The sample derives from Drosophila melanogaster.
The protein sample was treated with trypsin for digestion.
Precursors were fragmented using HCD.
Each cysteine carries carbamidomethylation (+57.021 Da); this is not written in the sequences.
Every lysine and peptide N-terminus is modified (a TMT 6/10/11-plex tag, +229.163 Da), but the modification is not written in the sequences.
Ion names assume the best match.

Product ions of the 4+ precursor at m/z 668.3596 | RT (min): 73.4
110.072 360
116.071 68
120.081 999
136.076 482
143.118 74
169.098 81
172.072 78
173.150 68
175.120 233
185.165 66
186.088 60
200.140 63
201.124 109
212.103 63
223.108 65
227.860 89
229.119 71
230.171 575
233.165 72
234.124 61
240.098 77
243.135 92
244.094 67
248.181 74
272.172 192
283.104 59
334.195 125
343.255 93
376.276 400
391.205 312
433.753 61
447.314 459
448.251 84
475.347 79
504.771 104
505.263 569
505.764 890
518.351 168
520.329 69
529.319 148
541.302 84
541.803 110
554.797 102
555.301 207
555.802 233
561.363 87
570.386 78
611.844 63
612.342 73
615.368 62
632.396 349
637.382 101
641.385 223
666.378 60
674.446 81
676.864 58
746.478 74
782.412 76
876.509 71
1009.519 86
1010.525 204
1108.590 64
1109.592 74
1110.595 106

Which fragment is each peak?
376.28 → y(1)+
447.31 → y(2)+
518.35 → y(3)+
632.40 → y(4)+
343.26 → b(1)+
529.32 → b(3)+
666.38 → b(4)+
391.21 → b(5)++
1009.52 → b(7)+
505.26 → b(7)++
1108.59 → b(8)+
554.80 → b(8)++
615.37 → y(4)-NH3+
110.07 → H immonium
120.08 → F immonium
230.17 → intact tag
1109.59 → b(8)+ 13C

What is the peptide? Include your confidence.
LGEHN(+0.98)IDVLEGNEQFINAAK (confidence 0.98)

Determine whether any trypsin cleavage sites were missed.
No site was missed.